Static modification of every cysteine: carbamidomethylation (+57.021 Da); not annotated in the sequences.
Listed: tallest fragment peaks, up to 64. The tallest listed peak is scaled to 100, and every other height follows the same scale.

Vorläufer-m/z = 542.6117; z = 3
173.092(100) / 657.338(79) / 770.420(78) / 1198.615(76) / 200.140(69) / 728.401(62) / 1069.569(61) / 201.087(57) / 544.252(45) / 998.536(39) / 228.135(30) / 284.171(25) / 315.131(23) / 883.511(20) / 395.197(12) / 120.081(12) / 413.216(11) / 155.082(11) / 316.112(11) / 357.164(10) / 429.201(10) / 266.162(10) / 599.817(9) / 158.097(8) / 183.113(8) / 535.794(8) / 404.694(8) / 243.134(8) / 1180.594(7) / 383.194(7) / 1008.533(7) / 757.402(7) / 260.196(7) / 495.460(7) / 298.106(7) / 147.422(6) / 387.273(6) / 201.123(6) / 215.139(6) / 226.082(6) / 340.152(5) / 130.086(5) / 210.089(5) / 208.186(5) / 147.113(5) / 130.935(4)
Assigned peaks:
130.086  y1-17
147.113  y1
173.092  a2
200.140  int NI-28
201.087  b2
215.139  int IE-28
228.135  int NI
243.134  int IE
266.162  y2-18
284.171  y2
298.106  b3-17
315.131  b3
316.112  int EAD
395.197  y3-18
413.216  y3
429.201  int IEAD
544.252  y4
599.817  y10^2
657.338  y5
770.420  y6
883.511  y7
998.536  y8
1069.569  y9
1180.594  y10-18
1198.615  y10
Top hit: AENIEADILLMEHK
Estimated probability: 99%
Modified residues: none
Theoretical neutral mass: 1624.8131 Da
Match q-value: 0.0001
Source protein: GILT-like protein 2 isoform X1 (LOC113497021, A0A7E5VVA7)
Position in protein: 43-56
Species: Trichoplusia ni
Order not shown by the fragments: A1-E2

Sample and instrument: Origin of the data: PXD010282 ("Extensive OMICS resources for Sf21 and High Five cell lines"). The study's record names Spodoptera frugiperda and Trichoplusia ni. Sample details: strain: High Five; material: cells; extract: tryptic peptides, high pH reversed-phase prefractionated; method: MaxQuant Andromeda peak list, HCD FTMS. Digestion was done with trypsin. Multiply charged fragments may be listed at their singly charged m/z, since the data were charge-deconvoluted.